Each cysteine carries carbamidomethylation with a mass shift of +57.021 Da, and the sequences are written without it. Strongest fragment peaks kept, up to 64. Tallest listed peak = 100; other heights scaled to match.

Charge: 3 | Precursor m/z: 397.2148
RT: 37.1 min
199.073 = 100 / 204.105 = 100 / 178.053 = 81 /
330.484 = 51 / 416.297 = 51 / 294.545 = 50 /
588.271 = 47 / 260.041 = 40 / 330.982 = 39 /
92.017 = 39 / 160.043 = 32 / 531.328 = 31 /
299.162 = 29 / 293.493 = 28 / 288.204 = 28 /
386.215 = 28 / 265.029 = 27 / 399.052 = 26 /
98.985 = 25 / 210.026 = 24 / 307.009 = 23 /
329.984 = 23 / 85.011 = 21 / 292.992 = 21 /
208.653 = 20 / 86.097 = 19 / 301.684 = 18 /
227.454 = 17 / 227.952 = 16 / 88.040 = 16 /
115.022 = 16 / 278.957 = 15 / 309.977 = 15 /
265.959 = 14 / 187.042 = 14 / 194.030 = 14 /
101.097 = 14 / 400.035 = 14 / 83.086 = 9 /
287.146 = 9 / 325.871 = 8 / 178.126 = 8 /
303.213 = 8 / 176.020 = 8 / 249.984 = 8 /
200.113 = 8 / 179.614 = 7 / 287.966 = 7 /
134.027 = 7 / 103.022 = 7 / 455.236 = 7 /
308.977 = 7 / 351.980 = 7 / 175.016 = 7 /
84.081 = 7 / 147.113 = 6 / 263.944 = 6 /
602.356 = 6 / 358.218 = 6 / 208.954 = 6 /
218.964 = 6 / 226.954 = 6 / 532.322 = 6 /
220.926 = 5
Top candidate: [+43.0058]-RSVSDADIRK [75%]
Measured neutral mass: 1188.623 Da
Fragment annotation:
- 84.081: Imm-K-NH3
- 86.097: Imm-L/I
- 88.040: Imm-D
- 147.113: y1
- 200.113: b1
- 208.653: y3²⁺
- 287.146: b2
- 301.684: y5²⁺
- 303.213: y2
- 358.218: a3
- 386.215: b3
- 416.297: y3
- 455.236: b4-H2O
- 531.328: y4
- 588.271: b5
- 602.356: y5

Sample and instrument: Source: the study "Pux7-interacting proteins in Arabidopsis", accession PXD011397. Sample: Arabidopsis thaliana. Recorded for this sample: material: seedlings; medium: liquid GM medium; extract: GFP-Trap pull-down eluate. The digest was prepared with trypsin. Acquisition details: instrument Q Exactive, fragmentation HCD.